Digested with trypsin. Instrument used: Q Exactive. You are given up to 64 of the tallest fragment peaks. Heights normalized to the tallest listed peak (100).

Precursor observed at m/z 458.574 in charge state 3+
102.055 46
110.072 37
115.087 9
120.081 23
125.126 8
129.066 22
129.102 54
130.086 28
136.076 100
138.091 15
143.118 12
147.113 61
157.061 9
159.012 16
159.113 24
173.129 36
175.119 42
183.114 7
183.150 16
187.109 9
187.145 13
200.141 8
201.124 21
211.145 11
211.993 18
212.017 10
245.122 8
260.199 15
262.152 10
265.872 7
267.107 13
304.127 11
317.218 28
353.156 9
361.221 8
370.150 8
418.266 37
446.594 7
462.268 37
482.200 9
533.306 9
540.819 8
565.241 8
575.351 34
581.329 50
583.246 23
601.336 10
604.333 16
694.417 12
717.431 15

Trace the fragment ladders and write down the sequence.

Neutral precursor mass: 1372.700 Da, from m/z 458.574 at charge 3+.

y ladder (C-terminus first), start = water + proton (19.018):
y1 147.113: +128.095 = K
y2 260.199: +113.086 = L/I
y3 317.218: +57.019 = G
y4 418.266: +101.048 = T
y5 581.329: +163.063 = Y
y6 694.417: +113.088 = L/I
Beyond the last y ion, up to the whole peptide (MH+): 679.29 = a gap that this step does not resolve

Beginning at a proton (1.007), read the b ions from the N-terminus:
b(n) 353.156: +352.149 = a gap that this step does not resolve
b(n) 482.200: +129.044 = E
b(n) 583.246: +101.046 = T

Given the precursor mass, the b ion at 583.246 and the y ion at 694.417 break bonds that are 97.05 apart: P

Combined: [352.149]ETPLYTGLK. These steps give only the mass of each gap. I and L are not distinguished.

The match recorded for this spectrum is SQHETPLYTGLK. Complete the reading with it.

352.149 Da is SQH, whose residues add up to 352.150.
Calculated mass 1372.699 Da; observed 1372.700 Da.

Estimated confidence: almost certain
Matched peaks: 136.076 is imm Y | 147.113 is y1+ | 129.102 is y1-H2O+ | 581.329 is y5+ | 102.055 is imm E | 110.072 is imm H | 418.266 is y4+ | 317.218 is y3+ | 130.086 is y1-NH3+ | 159.113 is y3++ | 583.246 is b5+ | 201.124 is y4-NH3++ | 183.150 is PL-CO internal | 260.199 is y2+ | 267.107 is HE internal | 694.417 is y6+ | 211.145 is PL internal | 353.156 is b3+ | 482.200 is b4+ | 565.241 is b5-H2O+